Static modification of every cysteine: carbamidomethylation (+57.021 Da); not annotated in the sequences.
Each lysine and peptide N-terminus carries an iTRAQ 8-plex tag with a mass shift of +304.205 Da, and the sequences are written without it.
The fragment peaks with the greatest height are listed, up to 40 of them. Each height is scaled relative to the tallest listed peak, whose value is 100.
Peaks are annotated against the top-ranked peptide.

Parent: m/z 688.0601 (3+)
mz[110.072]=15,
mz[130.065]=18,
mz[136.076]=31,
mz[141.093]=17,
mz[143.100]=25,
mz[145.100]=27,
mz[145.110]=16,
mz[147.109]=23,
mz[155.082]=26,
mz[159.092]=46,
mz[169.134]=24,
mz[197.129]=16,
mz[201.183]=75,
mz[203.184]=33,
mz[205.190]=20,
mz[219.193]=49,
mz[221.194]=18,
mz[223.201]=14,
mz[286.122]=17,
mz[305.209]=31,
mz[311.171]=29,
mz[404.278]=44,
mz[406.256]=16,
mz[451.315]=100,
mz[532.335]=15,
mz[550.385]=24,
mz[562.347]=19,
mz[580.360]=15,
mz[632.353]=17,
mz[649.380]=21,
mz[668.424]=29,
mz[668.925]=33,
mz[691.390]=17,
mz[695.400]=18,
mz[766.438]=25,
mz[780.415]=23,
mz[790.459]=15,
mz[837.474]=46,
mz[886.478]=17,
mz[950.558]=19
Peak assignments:
ion	m/z
y1 +K	451.315
b1 +V	404.278
b3 +AG	532.335
b4 +Y	695.400
b5 +A	766.438
b6 +A	837.474
b7 +L	950.558
y2-NH3	562.347
imm. Y	136.076
intact tag	305.209
ID: VAGYAALLEQYQK
Match confidence: high, 99%
PTMs: only the fixed ones
Calculated mass: 2061.1720 Da
Error: -6.6 ppm
Intensity explained: 32%
Bond coverage: 7 of 12
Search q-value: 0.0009
Protein match: Alpha-soluble NSF attachment protein (NAPA, P54920)
Residues: 168-180
Species: Homo sapiens
Stretches of unproven order: A2-G3, L8-Q12

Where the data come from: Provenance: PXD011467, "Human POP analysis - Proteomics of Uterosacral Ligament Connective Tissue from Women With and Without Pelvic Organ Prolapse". Species: Homo sapiens. The sample: material: uterosacral ligament connective tissue. Cleaved with trypsin. Instrument used: Q Exactive.